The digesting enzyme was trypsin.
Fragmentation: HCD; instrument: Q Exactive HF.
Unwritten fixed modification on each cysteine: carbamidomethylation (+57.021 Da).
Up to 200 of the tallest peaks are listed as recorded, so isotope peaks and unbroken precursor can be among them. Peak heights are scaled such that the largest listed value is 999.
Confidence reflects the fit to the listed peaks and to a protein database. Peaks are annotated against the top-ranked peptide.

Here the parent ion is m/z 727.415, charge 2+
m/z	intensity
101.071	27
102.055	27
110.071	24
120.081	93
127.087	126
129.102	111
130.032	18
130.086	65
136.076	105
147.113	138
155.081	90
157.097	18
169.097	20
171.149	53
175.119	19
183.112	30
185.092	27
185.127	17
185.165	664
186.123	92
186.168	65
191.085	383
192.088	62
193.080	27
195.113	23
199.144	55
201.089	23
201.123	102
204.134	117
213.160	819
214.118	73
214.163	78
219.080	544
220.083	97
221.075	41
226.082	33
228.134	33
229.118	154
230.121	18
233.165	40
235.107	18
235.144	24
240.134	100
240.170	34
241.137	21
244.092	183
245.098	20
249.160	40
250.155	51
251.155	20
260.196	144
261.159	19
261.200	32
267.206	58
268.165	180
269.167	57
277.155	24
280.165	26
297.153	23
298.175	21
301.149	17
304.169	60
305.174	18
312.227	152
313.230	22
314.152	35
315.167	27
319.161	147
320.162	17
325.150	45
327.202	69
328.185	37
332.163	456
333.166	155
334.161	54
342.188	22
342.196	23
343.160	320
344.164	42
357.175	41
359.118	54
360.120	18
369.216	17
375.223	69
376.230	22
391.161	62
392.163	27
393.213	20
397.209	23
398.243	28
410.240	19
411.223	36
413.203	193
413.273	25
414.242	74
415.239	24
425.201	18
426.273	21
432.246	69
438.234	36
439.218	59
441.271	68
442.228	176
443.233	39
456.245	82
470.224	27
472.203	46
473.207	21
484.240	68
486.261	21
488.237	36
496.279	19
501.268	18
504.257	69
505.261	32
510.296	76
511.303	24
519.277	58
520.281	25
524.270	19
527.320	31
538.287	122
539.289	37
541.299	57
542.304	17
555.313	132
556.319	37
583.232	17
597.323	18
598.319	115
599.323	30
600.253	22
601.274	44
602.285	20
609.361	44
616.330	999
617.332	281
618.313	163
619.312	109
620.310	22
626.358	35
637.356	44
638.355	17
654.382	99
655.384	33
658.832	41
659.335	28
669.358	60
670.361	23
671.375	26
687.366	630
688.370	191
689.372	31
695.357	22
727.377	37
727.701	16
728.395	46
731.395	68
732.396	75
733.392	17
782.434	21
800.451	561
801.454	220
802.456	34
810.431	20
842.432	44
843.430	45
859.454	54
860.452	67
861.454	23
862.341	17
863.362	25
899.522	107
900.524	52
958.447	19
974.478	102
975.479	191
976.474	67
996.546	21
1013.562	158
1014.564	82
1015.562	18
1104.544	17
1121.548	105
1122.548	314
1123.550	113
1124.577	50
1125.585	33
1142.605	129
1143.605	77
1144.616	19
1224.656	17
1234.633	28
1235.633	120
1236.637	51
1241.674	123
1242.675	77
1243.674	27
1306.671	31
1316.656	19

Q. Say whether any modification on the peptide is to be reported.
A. Modifications to report: none.

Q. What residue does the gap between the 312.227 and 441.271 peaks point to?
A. The spacing comes out at 129.044. That corresponds to glutamate (E), residue mass 129.043.

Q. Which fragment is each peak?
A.
147.113 → y1
204.134 → y2
319.161 → y3
432.246 → y4
519.277 → y5
616.330 → y6
687.366 → y7
800.451 → y8
899.522 → y9
1013.562 → y10
1142.605 → y11
1241.674 → y12
213.160 → b2
312.227 → b3
441.271 → b4
555.313 → b5
654.382 → b6
129.102 → y1-H2O
130.086 → y1-NH3
186.123 → y2-H2O
301.149 → y3-H2O
501.268 → y5-H2O
598.319 → y6-H2O
669.358 → y7-H2O
782.434 → y8-H2O
1224.656 → y12-NH3
538.287 → b5-NH3
637.356 → b6-NH3
185.165 → a2
413.273 → a4
527.320 → a5
157.097 → internal PS-CO
169.097 → internal AP
171.149 → internal VV-CO
183.112 → internal SL-H2O
185.092 → internal PS
185.127 → internal IA
199.144 → internal VV
201.123 → internal SL
214.118 → internal NV
226.082 → internal EN-H2O
229.118 → internal VE
244.092 → internal EN
280.165 → internal PSL-H2O
298.175 → internal PSL
325.150 → internal VEN-H2O
327.202 → internal NVI
328.185 → internal VVE
343.160 → internal VEN
369.216 → internal IAPS
413.203 → internal PSLD
442.228 → internal VVEN
456.245 → internal ENVI
470.224 → internal PSLDG
102.055 → immonium E
186.168 → a2 isotope
214.163 → b2 isotope
230.121 → internal VE isotope
245.098 → internal EN isotope
313.230 → b3 isotope
320.162 → y3 isotope
344.164 → internal VEN isotope
443.233 → internal VVEN isotope
520.281 → y5 isotope
539.289 → b5-NH3 isotope
556.319 → b5 isotope
599.323 → y6-H2O isotope
617.332 → y6 isotope
638.355 → b6-NH3 isotope
655.384 → b6 isotope
670.361 → y7-H2O isotope
688.370 → y7 isotope
689.372 → y7 2nd isotope
801.454 → y8 isotope
802.456 → y8 2nd isotope
900.524 → y9 isotope
1014.564 → y10 isotope
1015.562 → y10 2nd isotope
1143.605 → y11 isotope
1144.616 → y11 2nd isotope
1242.675 → y12 isotope
1243.674 → y12 2nd isotope

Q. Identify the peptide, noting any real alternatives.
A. IVVENVIAPSLDGK
Estimated confidence: 99%
Likely also present: M[Oxidation]ALFDQINEDIK (2+), giving b2 219.080, y2 260.196, b3 332.163, y3 375.223, y5 618.313, y6 731.395, y7 859.454, y8 974.478, y9 1121.548, y10 1234.633